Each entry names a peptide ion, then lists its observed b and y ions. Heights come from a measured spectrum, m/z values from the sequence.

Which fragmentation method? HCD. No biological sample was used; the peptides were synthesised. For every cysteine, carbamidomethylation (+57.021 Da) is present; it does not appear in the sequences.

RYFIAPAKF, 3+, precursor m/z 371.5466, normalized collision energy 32
1. 166.086|21 [y1]
2. 183.113|9 [y3^2]
3. 231.639|141 [y4^2]
4. 294.181|355 [y2]
5. 320.172|255 [b2]
6. 365.218|150 [y3]
7. 462.271|292 [y4]
8. 467.240|999 [b3]
9. 533.308|70 [y5]
10. 580.324|489 [b4]
11. 651.361|46 [b5]

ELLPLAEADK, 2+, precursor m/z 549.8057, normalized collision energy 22
1. 147.113|9 [y1]
2. 243.134|443 [b2]
3. 262.140|10 [y2]
4. 323.674|1 [y6^2]
5. 333.177|31 [y3]
6. 356.218|177 [b3]
7. 372.200|999 [y7^2]
8. 428.742|202 [y8^2]
9. 453.271|3 [b4]
10. 462.219|53 [y4]
11. 485.284|1 [y9^2]
12. 533.257|83 [y5]
13. 566.355|2 [b5]
14. 637.392|2 [b6]
15. 646.341|34 [y6]
16. 743.393|795 [y7]
17. 766.435|1 [b7]
18. 837.472|1 [b8]
19. 856.477|112 [y8]
20. 952.499|1 [b9]
21. 969.562|2 [y9]

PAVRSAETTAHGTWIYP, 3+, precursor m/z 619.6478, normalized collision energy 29
1. 116.071|999 [y1]
2. 279.134|386 [y2]
3. 561.289|192 [b11^2]
4. 589.799|203 [b12^2]
5. 640.323|616 [b13^2]
6. 733.363|765 [b14^2]
7. 789.905|701 [b15^2]
8. 871.436|153 [b16^2]
9. 913.474|21 [b9]
10. 984.511|161 [b10]
11. 1121.570|56 [b11]
12. 1279.639|19 [b13]

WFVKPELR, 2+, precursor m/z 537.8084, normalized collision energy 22
1. 175.119|84 [y1]
2. 288.203|930 [y2]
3. 334.155|778 [b2]
4. 371.235|286 [y6^2]
5. 433.223|312 [b3]
6. 444.769|350 [y7^2]
7. 514.298|836 [y4]
8. 561.318|93 [b4]
9. 642.393|554 [y5]
10. 741.462|999 [y6]
11. 787.414|680 [b6]
12. 888.530|73 [y7]
13. 900.498|68 [b7]

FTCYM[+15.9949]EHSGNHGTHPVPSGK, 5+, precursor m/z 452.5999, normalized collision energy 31
1. 147.113|68 [y1]
2. 194.613|107 [y4^2]
3. 204.134|159 [y2]
4. 249.123|139 [b2]
5. 291.166|203 [y3]
6. 292.674|147 [y6^2]
7. 339.514|10 [y10^3]
8. 361.203|46 [y7^2]
9. 388.219|999 [y4]
10. 409.154|8 [b3]
11. 425.546|20 [y13^3]
12. 440.238|49 [y9^2]
13. 471.232|31 [y14^3]
14. 487.287|37 [y5]
15. 508.767|23 [y10^2]
16. 514.247|23 [y15^3]
17. 559.217|36 [b14^3]
18. 563.258|96 [y16^3]
19. 584.340|163 [y6]
20. 594.299|25 [y12^2]
21. 617.613|184 [y17^3]
22. 637.815|47 [y13^2]
23. 670.956|54 [y18^3]
24. 721.399|17 [y7]
25. 769.793|19 [b13^2]
26. 770.866|18 [y15^2]
27. 838.322|18 [b14^2]
28. 879.468|16 [y9]

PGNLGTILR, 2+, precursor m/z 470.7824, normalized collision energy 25
1. 155.081|278 [b2]
2. 175.119|104 [y1]
3. 269.124|503 [b3]
4. 288.203|50 [y2]
5. 382.208|312 [b4]
6. 393.745|19 [y7^2]
7. 401.287|76 [y3]
8. 422.256|5 [y8^2]
9. 439.230|28 [b5]
10. 502.335|126 [y4]
11. 540.278|14 [b6]
12. 559.356|999 [y5]
13. 653.362|14 [b7]
14. 672.440|211 [y6]
15. 766.446|15 [b8]
16. 786.483|261 [y7]
17. 843.505|428 [y8]

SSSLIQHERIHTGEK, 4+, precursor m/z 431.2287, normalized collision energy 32
1. 147.113|191 [y1]
2. 175.071|281 [b2]
3. 217.616|6 [y4^2]
4. 262.103|9 [b3]
5. 276.155|29 [y2]
6. 286.145|11 [y5^2]
7. 333.177|155 [y3]
8. 369.528|40 [y9^3]
9. 375.187|9 [b4]
10. 412.214|24 [y10^3]
11. 420.738|42 [y7^2]
12. 434.225|241 [y4]
13. 449.909|204 [y11^3]
14. 485.259|149 [y8^2]
15. 487.604|146 [y12^3]
16. 488.271|42 [b5]
17. 516.615|146 [y13^3]
18. 545.625|34 [y14^3]
19. 553.789|679 [y9^2]
20. 571.283|78 [y5]
21. 617.818|620 [y10^2]
22. 674.360|999 [y11^2]
23. 684.367|27 [y6]
24. 730.902|202 [y12^2]
25. 774.418|71 [y13^2]
26. 840.469|49 [y7]
27. 969.511|60 [y8]
28. 1106.570|81 [y9]

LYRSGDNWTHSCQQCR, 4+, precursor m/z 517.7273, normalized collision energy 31
1. 175.119|91 [y1]
2. 217.132|16 [b3^2]
3. 289.158|20 [b5^2]
4. 335.150|149 [y2]
5. 346.672|23 [b6^2]
6. 376.152|30 [y5^2]
7. 403.693|16 [b7^2]
8. 463.208|172 [y3]
9. 488.198|279 [y7^2]
10. 538.722|229 [y8^2]
11. 577.309|41 [b5]
12. 597.918|272 [y14^3]
13. 631.761|126 [y9^2]
14. 652.273|999 [y15^3]
15. 688.783|69 [y10^2]
16. 692.336|157 [b6]
17. 739.318|46 [b12^2]
18. 751.297|96 [y5]
19. 806.379|144 [b7]
20. 818.323|26 [y13^2]
21. 838.329|307 [y6]
22. 975.388|90 [y7]
23. 1076.436|42 [y8]

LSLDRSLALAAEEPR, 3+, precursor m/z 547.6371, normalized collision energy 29
1. 175.119|38 [y1]
2. 201.123|309 [b2]
3. 272.172|342 [y2]
4. 301.151|72 [y5^2]
5. 336.669|93 [y6^2]
6. 393.211|89 [y7^2]
7. 401.214|183 [y3]
8. 428.748|172 [b8^2]
9. 485.290|135 [b9^2]
10. 520.809|81 [b10^2]
11. 530.257|554 [y4]
12. 556.327|26 [b11^2]
13. 585.336|45 [b5]
14. 601.294|999 [y5]
15. 606.838|34 [y11^2]
16. 664.352|117 [y12^2]
17. 672.331|917 [y6]
18. 720.894|485 [y13^2]
19. 764.410|519 [y14^2]
20. 785.415|274 [y7]
21. 856.489|752 [b8]
22. 969.573|237 [b9]
23. 1040.610|73 [b10]

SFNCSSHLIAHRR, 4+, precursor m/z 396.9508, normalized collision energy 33
1. 175.119|446 [y1]
2. 234.643|40 [y3^2]
3. 235.108|98 [b2]
4. 270.162|106 [y4^2]
5. 301.519|156 [y7^3]
6. 326.704|189 [y5^2]
7. 330.530|66 [y8^3]
8. 359.541|42 [y9^3]
9. 383.246|397 [y6^2]
10. 412.884|90 [y10^3]
11. 451.775|367 [y7^2]
12. 468.279|47 [y3]
13. 495.291|566 [y8^2]
14. 538.807|999 [y9^2]
15. 539.316|616 [y4]
16. 618.823|526 [y10^2]
17. 652.400|82 [y5]
18. 675.844|194 [y11^2]
19. 765.484|46 [y6]

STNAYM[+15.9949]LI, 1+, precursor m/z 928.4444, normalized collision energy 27
1. 245.186|101 [y2]
2. 303.130|289 [b3]
3. 374.167|999 [b4]
4. 392.221|825 [y3]
5. 537.230|577 [b5]
6. 555.285|449 [y4]
7. 684.266|797 [b6]
8. 740.365|74 [y6]
9. 797.350|483 [b7]